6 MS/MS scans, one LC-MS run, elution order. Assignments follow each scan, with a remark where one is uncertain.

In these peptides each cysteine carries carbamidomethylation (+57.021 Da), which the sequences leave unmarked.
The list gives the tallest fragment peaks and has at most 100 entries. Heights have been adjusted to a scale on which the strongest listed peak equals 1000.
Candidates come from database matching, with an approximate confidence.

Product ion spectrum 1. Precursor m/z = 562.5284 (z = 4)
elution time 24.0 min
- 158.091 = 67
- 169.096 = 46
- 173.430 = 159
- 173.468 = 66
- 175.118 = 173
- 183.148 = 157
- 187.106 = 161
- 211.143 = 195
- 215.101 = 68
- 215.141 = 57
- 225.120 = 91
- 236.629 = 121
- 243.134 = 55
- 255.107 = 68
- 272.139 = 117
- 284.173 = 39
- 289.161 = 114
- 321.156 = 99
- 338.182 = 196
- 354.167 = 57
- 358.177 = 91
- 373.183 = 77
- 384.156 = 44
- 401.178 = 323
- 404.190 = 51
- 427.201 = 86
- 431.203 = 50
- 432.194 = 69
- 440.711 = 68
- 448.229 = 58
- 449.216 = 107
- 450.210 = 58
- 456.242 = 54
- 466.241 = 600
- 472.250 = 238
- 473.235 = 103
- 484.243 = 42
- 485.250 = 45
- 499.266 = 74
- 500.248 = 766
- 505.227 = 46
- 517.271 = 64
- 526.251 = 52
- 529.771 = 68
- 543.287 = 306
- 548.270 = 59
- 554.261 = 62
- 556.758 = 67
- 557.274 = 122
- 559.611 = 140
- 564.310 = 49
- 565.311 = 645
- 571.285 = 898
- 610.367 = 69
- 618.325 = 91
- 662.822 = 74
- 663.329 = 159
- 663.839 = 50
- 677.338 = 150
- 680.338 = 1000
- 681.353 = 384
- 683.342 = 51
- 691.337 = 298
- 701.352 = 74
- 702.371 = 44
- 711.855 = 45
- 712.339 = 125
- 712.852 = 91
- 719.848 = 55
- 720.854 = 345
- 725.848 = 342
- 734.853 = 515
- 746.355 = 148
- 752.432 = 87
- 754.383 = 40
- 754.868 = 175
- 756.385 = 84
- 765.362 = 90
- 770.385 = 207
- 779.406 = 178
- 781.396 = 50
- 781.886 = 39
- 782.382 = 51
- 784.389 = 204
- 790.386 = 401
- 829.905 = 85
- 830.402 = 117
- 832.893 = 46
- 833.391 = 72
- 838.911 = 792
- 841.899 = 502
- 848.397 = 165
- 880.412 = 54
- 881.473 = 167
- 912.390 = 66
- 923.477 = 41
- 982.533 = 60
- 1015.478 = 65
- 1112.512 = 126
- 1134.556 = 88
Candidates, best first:
1) DREVAPAW[Dioxidation]RPNGSVDVQYR | 85%
2) another sequence or form | 15%
Calculated monoisotopic mass: 2246.0828 Da | Matched intensity: 66% | Cleavages seen: 15 of 18 | Species: Fusobacterium nucleatum | Residues whose order the peaks leave open: D1-R2, W8-R9, P10-N11
Assigned peaks:
m/z 680.338: y(5)
m/z 571.285: b(5)
m/z 838.911: y(14)++
m/z 500.248: b(4)
m/z 565.311: y(4)
m/z 466.241: y(3)
m/z 734.853: b(13)++
m/z 841.899: b(15)++
m/z 790.386: y(13)++
m/z 725.848: b(13)-H2O++
m/z 401.178: b(3)
m/z 543.287: a(5)
m/z 691.337: b(12)++
m/z 472.250: a(4)
m/z 784.389: b(14)++
m/z 338.182: y(2)
m/z 779.406: y(6)
m/z 754.868: y(12)++
m/z 175.118: y(1)
m/z 187.106: int. SV
m/z 746.355: y(12)-NH3++
m/z 559.611: y(14)+++
m/z 557.274: b(9)++
m/z 272.139: b(2)
m/z 830.402: y(14)-NH3++
m/z 449.216: y(3)-NH3
m/z 321.156: y(2)-NH3
m/z 1134.556: y(10)
m/z 829.905: y(14)-H2O++
m/z 373.183: a(3)
m/z 662.822: b(11)++
m/z 833.391: b(15)-NH3++
m/z 255.107: b(2)-NH3
m/z 158.091: y(1)-NH3
m/z 554.261: b(5)-NH3
m/z 548.270: b(9)-H2O++
m/z 448.229: y(3)-H2O
m/z 169.096: int. AP
m/z 832.893: b(15)-H2O++
m/z 384.156: b(3)-NH3

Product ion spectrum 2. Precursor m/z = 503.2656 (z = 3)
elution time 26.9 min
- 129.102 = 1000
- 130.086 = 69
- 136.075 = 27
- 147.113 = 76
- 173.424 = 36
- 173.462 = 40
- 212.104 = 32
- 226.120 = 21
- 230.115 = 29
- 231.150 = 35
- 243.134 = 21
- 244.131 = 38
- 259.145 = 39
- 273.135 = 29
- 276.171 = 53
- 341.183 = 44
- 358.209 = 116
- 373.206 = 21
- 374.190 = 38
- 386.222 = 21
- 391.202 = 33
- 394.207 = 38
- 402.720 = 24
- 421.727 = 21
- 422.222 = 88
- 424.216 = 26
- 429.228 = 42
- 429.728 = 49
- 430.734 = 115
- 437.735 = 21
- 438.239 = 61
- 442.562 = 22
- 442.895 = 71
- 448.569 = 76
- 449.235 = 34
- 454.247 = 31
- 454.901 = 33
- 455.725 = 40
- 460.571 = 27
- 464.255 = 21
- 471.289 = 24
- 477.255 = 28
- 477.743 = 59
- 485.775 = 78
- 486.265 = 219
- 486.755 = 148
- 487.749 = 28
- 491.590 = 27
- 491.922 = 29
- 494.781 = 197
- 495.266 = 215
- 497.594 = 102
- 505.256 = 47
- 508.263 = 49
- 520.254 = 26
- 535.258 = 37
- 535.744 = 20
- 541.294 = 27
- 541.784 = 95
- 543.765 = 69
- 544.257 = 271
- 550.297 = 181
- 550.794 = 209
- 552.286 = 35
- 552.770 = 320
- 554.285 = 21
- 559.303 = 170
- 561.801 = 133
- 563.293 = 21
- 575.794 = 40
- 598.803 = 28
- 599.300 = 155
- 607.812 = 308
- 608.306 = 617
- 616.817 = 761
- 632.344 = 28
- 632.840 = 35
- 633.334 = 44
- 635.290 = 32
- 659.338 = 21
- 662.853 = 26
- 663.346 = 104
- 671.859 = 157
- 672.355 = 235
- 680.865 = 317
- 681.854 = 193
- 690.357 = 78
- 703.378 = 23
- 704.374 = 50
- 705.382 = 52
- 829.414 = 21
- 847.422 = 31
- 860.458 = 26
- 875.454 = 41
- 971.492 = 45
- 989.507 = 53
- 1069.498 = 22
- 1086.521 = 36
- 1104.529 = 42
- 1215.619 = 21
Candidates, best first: no reliable match

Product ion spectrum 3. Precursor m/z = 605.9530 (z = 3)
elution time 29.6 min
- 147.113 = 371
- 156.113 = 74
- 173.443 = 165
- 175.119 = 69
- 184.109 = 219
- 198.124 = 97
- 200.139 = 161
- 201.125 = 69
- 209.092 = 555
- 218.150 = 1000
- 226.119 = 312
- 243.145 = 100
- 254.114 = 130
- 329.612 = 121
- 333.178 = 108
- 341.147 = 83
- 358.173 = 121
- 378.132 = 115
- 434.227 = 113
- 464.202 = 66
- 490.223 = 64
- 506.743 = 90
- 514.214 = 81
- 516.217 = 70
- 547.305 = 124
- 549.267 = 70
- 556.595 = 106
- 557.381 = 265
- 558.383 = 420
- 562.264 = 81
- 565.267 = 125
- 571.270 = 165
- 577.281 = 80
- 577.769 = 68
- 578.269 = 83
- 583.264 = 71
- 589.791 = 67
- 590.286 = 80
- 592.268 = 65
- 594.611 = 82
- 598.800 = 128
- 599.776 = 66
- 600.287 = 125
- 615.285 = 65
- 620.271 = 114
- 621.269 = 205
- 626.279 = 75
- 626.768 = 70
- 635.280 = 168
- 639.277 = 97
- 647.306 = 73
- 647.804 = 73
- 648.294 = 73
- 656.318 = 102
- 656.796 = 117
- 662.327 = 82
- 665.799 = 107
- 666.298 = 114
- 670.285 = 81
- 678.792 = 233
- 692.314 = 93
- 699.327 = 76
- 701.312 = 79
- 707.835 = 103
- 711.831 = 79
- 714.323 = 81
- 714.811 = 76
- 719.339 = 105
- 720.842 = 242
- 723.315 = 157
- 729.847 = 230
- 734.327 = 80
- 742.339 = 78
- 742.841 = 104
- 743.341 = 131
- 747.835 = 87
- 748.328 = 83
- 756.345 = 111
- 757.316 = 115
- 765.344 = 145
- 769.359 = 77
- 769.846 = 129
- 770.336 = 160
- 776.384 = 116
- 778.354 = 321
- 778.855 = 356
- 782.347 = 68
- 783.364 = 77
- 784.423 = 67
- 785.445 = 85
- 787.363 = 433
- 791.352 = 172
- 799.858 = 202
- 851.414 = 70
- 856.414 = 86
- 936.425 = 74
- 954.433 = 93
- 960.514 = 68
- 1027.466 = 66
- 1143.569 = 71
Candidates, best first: no peptide assigned

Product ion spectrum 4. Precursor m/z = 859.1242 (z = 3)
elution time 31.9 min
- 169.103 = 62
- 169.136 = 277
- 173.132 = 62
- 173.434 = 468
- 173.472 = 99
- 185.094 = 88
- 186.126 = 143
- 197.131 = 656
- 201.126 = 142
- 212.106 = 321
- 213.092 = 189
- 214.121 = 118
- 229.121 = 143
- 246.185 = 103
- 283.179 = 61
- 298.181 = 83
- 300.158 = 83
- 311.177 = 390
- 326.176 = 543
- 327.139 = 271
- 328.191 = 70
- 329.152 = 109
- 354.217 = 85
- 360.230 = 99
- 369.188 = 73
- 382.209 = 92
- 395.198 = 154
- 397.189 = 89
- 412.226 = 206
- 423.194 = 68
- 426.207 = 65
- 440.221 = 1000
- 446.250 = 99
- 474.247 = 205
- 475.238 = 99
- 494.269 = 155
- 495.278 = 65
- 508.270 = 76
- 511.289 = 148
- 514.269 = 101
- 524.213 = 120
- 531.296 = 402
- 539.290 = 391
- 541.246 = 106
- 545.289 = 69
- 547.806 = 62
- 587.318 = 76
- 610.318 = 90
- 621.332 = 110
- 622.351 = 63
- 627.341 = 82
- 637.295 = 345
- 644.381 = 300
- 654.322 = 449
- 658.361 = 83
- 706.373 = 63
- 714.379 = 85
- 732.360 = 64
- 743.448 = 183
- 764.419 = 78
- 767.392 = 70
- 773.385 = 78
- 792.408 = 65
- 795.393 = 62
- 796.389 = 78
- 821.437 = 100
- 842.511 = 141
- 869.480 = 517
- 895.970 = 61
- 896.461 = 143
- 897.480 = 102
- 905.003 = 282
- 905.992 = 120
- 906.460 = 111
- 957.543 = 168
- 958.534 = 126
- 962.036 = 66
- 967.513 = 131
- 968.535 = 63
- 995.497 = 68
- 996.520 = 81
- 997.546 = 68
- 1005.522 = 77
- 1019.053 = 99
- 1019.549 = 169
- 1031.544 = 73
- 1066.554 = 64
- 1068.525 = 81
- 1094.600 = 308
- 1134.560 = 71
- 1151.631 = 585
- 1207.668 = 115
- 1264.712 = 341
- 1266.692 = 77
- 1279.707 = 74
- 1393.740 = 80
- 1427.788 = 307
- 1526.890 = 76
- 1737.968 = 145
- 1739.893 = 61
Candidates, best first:
1) [Delta:H(2)C(2)]-IGENVDIAPNVYIGHDVVIGNNVK | 90%
Calculated monoisotopic mass: 2574.3442 Da | Matched intensity: 62% | Cleavages seen: 18 of 23 | Species: Fusobacterium nucleatum | Residues whose order the peaks leave open: I1-G2, P9-V11, G20-N21, V23-K24
Assigned peaks:
m/z 440.221: b(4)
m/z 197.131: b(2)
m/z 1151.631: y(11)
m/z 326.176: b(3)
m/z 869.480: y(16)++
m/z 654.322: b(6)
m/z 531.296: y(5)
m/z 539.290: b(5)
m/z 311.177: int. PNV
m/z 637.295: b(6)-NH3
m/z 1264.712: y(12)
m/z 212.106: int. PN
m/z 1094.600: y(10)
m/z 1427.788: y(13)
m/z 644.381: y(6)
m/z 905.003: y(17)++
m/z 169.136: a(2)
m/z 412.226: a(4)
m/z 743.448: y(7)
m/z 1019.549: y(19)++ iso1
m/z 957.543: y(9)
m/z 1737.968: y(16)
m/z 186.126: int. NV-CO
m/z 229.121: y(4)-NH3++
m/z 842.511: y(8)
m/z 214.121: int. NV
m/z 329.152: int. NVD
m/z 246.185: y(2)
m/z 514.269: y(5)-NH3
m/z 360.230: y(3)
m/z 1019.053: y(19)++
m/z 714.379: y(13)++
m/z 298.181: a(3)
m/z 300.158: int. DIA
m/z 627.341: y(6)-NH3
m/z 1031.544: b(10)-H2O
m/z 767.392: b(7)
m/z 328.191: int. VDI
m/z 423.194: b(4)-NH3
m/z 547.806: y(10)++

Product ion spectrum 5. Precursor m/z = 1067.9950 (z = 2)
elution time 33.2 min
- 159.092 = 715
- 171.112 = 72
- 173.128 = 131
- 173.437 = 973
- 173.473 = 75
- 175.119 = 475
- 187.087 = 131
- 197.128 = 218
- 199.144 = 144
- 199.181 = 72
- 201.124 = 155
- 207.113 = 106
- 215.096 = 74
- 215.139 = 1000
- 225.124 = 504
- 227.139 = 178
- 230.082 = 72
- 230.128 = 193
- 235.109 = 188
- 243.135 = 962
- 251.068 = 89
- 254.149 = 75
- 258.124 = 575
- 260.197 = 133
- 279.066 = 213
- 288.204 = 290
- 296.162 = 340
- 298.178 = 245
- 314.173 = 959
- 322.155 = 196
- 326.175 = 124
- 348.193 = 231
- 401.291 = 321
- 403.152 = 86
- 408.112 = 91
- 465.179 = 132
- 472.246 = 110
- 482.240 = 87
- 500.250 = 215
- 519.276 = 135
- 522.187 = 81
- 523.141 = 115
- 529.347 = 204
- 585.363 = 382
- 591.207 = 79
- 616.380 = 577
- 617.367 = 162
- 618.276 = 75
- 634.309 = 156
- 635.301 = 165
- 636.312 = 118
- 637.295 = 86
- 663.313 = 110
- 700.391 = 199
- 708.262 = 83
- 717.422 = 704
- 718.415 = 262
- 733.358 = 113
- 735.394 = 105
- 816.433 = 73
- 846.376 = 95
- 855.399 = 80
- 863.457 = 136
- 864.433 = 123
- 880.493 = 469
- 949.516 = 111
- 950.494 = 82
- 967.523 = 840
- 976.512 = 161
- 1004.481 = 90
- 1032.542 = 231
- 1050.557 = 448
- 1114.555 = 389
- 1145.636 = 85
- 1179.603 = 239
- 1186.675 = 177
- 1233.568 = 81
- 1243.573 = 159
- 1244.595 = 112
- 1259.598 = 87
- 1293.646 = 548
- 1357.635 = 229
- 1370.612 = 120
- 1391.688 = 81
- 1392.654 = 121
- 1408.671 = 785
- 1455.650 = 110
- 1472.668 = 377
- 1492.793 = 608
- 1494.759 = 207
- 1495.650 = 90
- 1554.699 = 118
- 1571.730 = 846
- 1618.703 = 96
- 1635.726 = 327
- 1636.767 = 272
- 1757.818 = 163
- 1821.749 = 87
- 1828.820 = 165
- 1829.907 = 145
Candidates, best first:
1) [Acetyl]-TVAWYDNEM[Oxidation]SYTSQLIR | 80%
2) another sequence or form | 20%
Assigned peaks:
m/z 215.139: a(2)
m/z 243.135: b(2)
m/z 314.173: b(3)
m/z 1571.730: y(13)-CH4SO
m/z 967.523: y(8)
m/z 1408.671: y(12)-CH4SO
m/z 159.092: imm W
m/z 717.422: y(6)
m/z 616.380: y(5)
m/z 258.124: int. AW
m/z 1293.646: y(11)-CH4SO
m/z 225.124: b(2)-H2O
m/z 175.119: y(1)
m/z 880.493: y(7)
m/z 1050.557: y(9)-CH4SO
m/z 1114.555: y(9)
m/z 1472.668: y(12)
m/z 296.162: b(3)-H2O
m/z 1635.726: y(13)
m/z 401.291: y(3)
m/z 288.204: y(2)
m/z 1179.603: y(10)-CH4SO
m/z 1357.635: y(11)
m/z 500.250: b(4)
m/z 529.347: y(4)
m/z 700.391: y(6)-NH3
m/z 230.128: int. AW-CO
m/z 1757.818: y(14)-CH4SO
m/z 863.457: y(7)-NH3
m/z 465.179: int. WYD
m/z 949.516: y(8)-H2O
m/z 1455.650: y(12)-NH3
m/z 663.313: b(5)
m/z 1618.703: y(13)-NH3
m/z 482.240: b(4)-H2O
m/z 950.494: y(8)-NH3
m/z 522.187: int. YDNE
m/z 171.112: int. VA

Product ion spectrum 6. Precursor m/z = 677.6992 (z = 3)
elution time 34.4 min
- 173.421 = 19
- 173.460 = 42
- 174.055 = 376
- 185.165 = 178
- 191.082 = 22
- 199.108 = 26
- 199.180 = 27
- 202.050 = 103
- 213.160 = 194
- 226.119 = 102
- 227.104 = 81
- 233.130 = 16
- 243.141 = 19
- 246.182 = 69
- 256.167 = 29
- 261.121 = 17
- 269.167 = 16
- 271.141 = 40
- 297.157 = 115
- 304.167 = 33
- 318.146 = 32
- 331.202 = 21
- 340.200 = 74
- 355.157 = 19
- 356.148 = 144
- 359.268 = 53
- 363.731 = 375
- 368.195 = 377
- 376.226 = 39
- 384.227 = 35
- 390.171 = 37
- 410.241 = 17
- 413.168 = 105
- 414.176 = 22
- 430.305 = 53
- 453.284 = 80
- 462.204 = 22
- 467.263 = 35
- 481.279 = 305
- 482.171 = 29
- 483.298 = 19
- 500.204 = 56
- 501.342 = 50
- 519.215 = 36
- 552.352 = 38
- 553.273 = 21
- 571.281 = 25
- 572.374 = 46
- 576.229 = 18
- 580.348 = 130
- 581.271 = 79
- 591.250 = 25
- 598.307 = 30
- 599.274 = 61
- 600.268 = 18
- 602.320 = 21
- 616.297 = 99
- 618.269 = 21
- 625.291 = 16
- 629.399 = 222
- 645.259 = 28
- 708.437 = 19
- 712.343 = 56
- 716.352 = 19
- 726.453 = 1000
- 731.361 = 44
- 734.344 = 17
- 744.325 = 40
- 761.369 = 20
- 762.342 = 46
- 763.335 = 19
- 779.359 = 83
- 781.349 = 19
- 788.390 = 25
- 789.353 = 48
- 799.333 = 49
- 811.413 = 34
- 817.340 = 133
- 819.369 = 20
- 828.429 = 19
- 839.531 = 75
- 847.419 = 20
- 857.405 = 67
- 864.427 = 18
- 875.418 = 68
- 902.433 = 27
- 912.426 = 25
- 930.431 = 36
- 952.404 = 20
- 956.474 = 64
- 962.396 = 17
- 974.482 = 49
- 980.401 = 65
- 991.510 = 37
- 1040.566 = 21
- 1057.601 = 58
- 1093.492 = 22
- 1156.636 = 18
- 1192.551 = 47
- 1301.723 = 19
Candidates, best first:
1) LVYPEEGSVW[Dioxidation]LPGAAAIVK | 90%
Calculated monoisotopic mass: 2030.0724 Da | Matched intensity: 61% | Cleavages seen: 15 of 18 | Species: Fusobacterium nucleatum | Residues whose order the peaks leave open: L1-V2, P4-E5, V18-K19
Assigned peaks:
m/z 726.453: y(8)
m/z 368.195: int. PGAAA
m/z 363.731: y(8)++
m/z 481.279: int. PGAAAI
m/z 629.399: y(7)
m/z 213.160: b(2)
m/z 185.165: a(2)
m/z 356.148: int. PEE
m/z 297.157: int. PGAA
m/z 413.168: int. PEEG
m/z 226.119: int. PGA
m/z 227.104: int. PE
m/z 839.531: y(9)
m/z 246.182: y(2)
m/z 875.418: b(8)
m/z 857.405: b(8)-H2O
m/z 956.474: b(9)-H2O
m/z 1057.601: y(10)
m/z 430.305: y(4)
m/z 359.268: y(3)
m/z 501.342: y(5)
m/z 974.482: b(9)
m/z 1192.551: b(10)
m/z 572.374: y(6)
m/z 731.361: b(6)
m/z 271.141: int. GAAA
m/z 376.226: b(3)
m/z 318.146: int. VW[Dioxidation]
m/z 256.167: int. AAI
m/z 199.108: int. PE-CO
m/z 788.390: b(7)
m/z 602.320: b(5)
m/z 1040.566: y(10)-NH3
m/z 847.419: a(8)
m/z 828.429: y(16)++

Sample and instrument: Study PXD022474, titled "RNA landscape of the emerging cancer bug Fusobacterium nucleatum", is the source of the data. Sample origin: Fusobacterium nucleatum subsp. nucleatum ATCC 23726. Cleavage enzyme: trypsin. Instrument: Orbitrap Fusion; fragmentation: HCD.